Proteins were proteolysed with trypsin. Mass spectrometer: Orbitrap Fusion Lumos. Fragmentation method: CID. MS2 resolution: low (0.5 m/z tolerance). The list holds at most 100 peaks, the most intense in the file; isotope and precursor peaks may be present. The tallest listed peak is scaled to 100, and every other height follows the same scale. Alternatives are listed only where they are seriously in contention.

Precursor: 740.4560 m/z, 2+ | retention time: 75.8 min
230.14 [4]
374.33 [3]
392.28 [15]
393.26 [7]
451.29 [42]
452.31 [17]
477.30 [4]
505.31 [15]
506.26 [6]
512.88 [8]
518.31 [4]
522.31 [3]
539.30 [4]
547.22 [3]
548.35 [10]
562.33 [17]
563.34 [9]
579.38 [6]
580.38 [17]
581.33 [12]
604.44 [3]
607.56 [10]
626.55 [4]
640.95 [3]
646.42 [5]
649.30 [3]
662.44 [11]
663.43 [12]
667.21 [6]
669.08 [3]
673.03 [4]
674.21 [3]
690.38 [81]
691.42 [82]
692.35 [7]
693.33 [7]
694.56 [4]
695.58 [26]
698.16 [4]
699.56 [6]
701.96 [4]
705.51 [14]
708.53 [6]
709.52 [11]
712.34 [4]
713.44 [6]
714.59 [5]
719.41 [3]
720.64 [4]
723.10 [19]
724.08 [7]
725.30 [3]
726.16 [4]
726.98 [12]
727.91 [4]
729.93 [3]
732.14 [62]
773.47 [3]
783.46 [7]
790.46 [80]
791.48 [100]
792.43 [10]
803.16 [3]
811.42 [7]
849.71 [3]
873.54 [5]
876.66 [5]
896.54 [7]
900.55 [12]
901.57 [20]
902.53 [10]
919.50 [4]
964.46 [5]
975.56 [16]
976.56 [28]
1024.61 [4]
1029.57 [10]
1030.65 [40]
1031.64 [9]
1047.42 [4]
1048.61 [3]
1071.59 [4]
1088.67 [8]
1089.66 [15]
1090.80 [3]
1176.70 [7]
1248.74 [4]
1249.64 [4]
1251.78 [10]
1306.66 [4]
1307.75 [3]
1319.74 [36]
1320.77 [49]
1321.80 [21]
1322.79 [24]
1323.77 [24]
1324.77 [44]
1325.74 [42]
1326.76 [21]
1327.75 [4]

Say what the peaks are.
451.29,y1 +K(+304.21)
580.38,y2 +E
693.33,y3 +L
790.46,y4 +P
975.56,y6 +GQ
1088.67,y7 +L
392.28,b1 +(+304.21)-S
505.31,b2 +L
562.33,b3 +G
690.38,b4 +Q
900.55,b6 +PL
1029.57,b7 +E
773.47,y4-NH3
901.57,y5-NH3
1071.59,y7-NH3
477.30,a2
662.44,a4
452.31,y1 13C
506.26,b2 13C
902.53,y5-NH3 13C

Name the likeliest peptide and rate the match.
* (+304.21)-SLGQPLEK(+304.21), 0.99

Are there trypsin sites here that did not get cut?
It has none.

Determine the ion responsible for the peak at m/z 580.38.
m/z 580.38 is assigned as y2, that is, the last 2 residues (EK), charge 1+.